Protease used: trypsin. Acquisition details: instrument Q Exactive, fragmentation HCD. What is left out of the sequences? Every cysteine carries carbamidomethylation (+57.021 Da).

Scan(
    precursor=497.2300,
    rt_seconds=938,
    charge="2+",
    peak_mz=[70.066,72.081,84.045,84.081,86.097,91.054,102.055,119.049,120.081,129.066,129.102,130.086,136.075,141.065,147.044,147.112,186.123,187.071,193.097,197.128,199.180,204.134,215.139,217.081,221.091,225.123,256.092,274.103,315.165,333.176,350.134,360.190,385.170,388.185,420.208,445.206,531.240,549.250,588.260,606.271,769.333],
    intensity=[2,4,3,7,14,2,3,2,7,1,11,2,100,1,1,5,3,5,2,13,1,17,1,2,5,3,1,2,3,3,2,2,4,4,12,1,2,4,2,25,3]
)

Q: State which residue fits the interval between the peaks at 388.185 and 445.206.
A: The residue matching the gap of 57.021 is glycine (G), residue mass 57.021.

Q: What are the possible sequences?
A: (pyro)-QLYGESEGK
Est. probability: 0.99
Close rivals: n/a

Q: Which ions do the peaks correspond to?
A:
mz,ion
84.045,a1+
84.081,Imm-K-NH3
86.097,Imm-L/I
102.055,Imm-E
129.102,y1-H2O+
130.086,y1-NH3+
136.075,Imm-Y
147.112,y1+
186.123,y2-H2O+
187.071,int(GE)
193.097,int(YG-CO)
197.128,a2+
204.134,y2+
217.081,int(ES)
221.091,int(YG)
225.123,b2+
256.092,int(GES-H2O)
274.103,int(GES)
315.165,y3-H2O+
333.176,y3+
350.134,int(YGE)
360.190,a3+
385.170,y7++
388.185,b3+
420.208,y4+
445.206,b4+
531.240,y5-H2O+
549.250,y5+
588.260,y6-H2O+
606.271,y6+
769.333,y7+

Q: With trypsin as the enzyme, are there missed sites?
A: It has none.

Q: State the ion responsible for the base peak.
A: m/z 136.075 is due to Imm-Y, that is, the immonium ion of tyrosine.